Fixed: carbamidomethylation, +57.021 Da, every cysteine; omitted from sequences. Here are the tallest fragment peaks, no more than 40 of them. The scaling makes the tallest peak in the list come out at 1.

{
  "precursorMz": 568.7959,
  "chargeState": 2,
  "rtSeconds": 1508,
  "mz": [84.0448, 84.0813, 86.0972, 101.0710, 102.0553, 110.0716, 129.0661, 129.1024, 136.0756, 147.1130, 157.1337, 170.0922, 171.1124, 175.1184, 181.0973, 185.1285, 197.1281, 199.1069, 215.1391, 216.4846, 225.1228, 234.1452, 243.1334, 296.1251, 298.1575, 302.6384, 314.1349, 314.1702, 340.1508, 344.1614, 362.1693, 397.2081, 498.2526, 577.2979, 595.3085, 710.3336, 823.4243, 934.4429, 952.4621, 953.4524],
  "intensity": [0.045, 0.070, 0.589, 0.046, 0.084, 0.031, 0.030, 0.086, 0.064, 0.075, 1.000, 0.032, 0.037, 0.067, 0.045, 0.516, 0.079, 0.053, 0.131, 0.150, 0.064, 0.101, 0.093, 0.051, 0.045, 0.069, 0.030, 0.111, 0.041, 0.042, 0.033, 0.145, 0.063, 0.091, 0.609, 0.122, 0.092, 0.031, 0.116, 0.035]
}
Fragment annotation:
* 157.1337 = a2
* 595.3085 = y5
* 86.0972 = L/I immonium
* 185.1285 = b2
* 397.2081 = y3
* 215.1391 = internal LE-CO
* 710.3336 = y6
* 952.4621 = y8
* 314.1702 = b3
* 234.1452 = y2
* 243.1334 = internal LE
* 823.4243 = y7
* 577.2979 = y5-H2O
* 129.1024 = y1-H2O
* 102.0553 = E immonium
* 147.1130 = y1
* 84.0813 = K-NH3 immonium
* 225.1228 = internal LE-H2O
* 136.0756 = Y immonium
* 498.2526 = y4
* 199.1069 = internal PT
* 296.1251 = internal DPT-H2O
* 298.1575 = y5(2+)
* 84.0448 = E-H2O immonium
* 181.0973 = internal PT-H2O
* 344.1614 = internal PTY-H2O
* 171.1124 = internal PT-CO
* 362.1693 = internal PTY
* 934.4429 = y8-H2O
* 314.1349 = internal DPT
Proposed sequence: ALEIDPTYSK
Chance of being right: 99%
Calculated monoisotopic mass: 1135.5761 Da | Precursor mass error: +1.0 ppm | Matched intensity: 89% | Bond coverage: 8 of 9 | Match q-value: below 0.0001 | Protein: Small glutamine rich tetratricopeptide (EmuJ_000428500, A0A068XXC1) | Residues: 143-152 | Neutral mass: 1135.577 Da | Order taken from the database: A1-L2

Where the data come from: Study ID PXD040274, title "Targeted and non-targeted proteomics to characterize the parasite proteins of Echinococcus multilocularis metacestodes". Species: Echinococcus multilocularis. Sample details: material: metacestode vesicle tissue; method: nanoLC C18, Q Exactive, data-dependent label-free. Digestion of the proteins employed trypsin. Method used for fragmentation: HCD.